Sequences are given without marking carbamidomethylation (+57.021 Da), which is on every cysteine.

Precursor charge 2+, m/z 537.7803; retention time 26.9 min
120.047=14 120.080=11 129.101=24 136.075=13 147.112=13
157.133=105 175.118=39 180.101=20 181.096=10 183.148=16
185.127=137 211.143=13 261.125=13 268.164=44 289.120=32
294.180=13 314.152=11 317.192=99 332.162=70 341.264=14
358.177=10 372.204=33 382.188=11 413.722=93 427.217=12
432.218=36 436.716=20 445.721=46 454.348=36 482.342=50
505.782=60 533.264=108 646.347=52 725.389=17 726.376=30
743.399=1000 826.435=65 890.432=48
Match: ALM[+15.9949]PLTDAAR
Probability correct: 0.99
Modifications: oxidation on M3; Formula: C45H79N13O15S; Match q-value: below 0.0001; Observed mass: 1073.546 Da; Stretches of unproven order: A1-L2
Interpreted peaks: {"a2": 157.13, "y1": 175.12, "internal PL-CO": 183.15, "b2": 185.13, "internal PL": 211.14, "internal LM[+15.9949]": 261.13, "b3-CH4SO": 268.16, "b3-H2O": 314.15, "y3": 317.19, "b3": 332.16, "internal LM[+15.9949]P": 358.18, "y7 2+": 372.20, "y8-CH4SO 2+": 413.72, "internal PLTD": 427.22, "y4": 432.22, "y8-H2O 2+": 436.72, "y8 2+": 445.72, "p-CH4SO 2+": 505.78, "y5": 533.26, "y6": 646.35, "y7-H2O": 725.39, "y7-NH3": 726.38, "y7": 743.40, "y8-CH4SO": 826.44, "y8": 890.43}

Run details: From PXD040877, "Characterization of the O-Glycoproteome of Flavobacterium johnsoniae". Sample organism: Flavobacterium johnsoniae UW101. Sample conditions: strain: UW101; material: soluble fraction; extract: SDS-PAGE gel bands, trypsin digest. The enzyme used for digestion was trypsin. Instrument = Orbitrap Fusion Lumos.